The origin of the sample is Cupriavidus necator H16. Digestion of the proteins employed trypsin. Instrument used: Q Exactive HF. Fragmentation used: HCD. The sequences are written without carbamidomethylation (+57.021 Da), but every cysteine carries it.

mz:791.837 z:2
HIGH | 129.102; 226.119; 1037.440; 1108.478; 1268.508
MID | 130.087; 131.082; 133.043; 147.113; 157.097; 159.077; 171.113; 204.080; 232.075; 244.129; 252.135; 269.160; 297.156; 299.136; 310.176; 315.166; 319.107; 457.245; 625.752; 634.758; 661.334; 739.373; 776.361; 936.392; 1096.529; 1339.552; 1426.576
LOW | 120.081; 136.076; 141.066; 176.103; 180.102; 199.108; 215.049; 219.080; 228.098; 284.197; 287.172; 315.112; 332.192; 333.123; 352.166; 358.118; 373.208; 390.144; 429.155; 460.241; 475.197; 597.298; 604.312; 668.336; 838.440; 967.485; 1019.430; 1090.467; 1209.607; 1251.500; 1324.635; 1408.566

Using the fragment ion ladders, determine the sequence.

The neutral mass of the precursor (m/z 791.837, 2+) is 1581.659 Da.

The y-ion series, read from the C-terminus, with a start of 19.018 (water plus a proton):
y1 147.113: +128.095 = K
y2 310.176: +163.063 = Y
y3 457.245: +147.069 = F
y4 604.312: +147.067 = F
y5 661.334: +57.022 = G
y6 776.361: +115.027 = D
y7 936.392: +160.031 = C(+57.02)
y8 1037.440: +101.048 = T
y9 1108.478: +71.038 = A
y10 1268.508: +160.030 = C(+57.02)
y11 1339.552: +71.044 = A
y12 1426.576: +87.024 = S
MH+ - last y ion: 156.09 = possibly R, or G + V

b ladder from the N-terminus, baseline proton = 1.007:
b? 157.097: +156.090 = possibly R, or G + V
b? 244.129: +87.032 = S
b? 315.166: +71.037 = A
b? 475.197: +160.031 = C(+57.02)

These steps get as far as <156.090>SACATCDGFFYK, leaving the gaps open.

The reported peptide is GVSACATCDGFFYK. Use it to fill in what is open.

156.090: GV, 156.090 by calculation
Total: 1581.659 Da calculated, 1581.659 Da from the precursor.

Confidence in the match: firm
Marked peaks: 147.113 = y1, 310.176 = y2, 457.245 = y3, 604.312 = y4, 661.334 = y5, 776.361 = y6, 936.392 = y7, 1037.440 = y8, 1108.478 = y9, 1268.508 = y10, 634.758 = y10^2, 1339.552 = y11, 1426.576 = y12, 157.097 = b2, 244.129 = b3, 315.166 = b4, 475.197 = b5, 130.087 = y1-NH3, 1019.430 = y8-H2O, 1090.467 = y9-H2O, 625.752 = y10-H2O^2, 1408.566 = y12-H2O, 226.119 = b3-H2O, 297.156 = b4-H2O, 129.102 = a2, 287.172 = a4, 131.082 = internal SA-CO, 141.066 = internal SA-H2O, 159.077 = internal SA, 204.080 = internal AC-CO, 232.075 = internal AC, 315.112 = internal CAT-H2O, 319.107 = internal SAC, 333.123 = internal CAT, 352.166 = internal GFF, 390.144 = internal SACA, 120.081 = Imm-F, 133.043 = Imm-C(cam), 136.076 = Imm-Y
Probable co-eluting peptide: VALM(ox)ASSEGGMDIEEVAAHSPEK/3 at m/z 792.03, with 171.113 = b2, 284.197 = b3, 373.208 = y3, 460.241 = y4, 597.298 = y5, 668.336 = y6, 739.373 = y7, 838.440 = y8, 967.485 = y9, 1096.529 = y10, 1209.607 = y11, 1324.635 = y12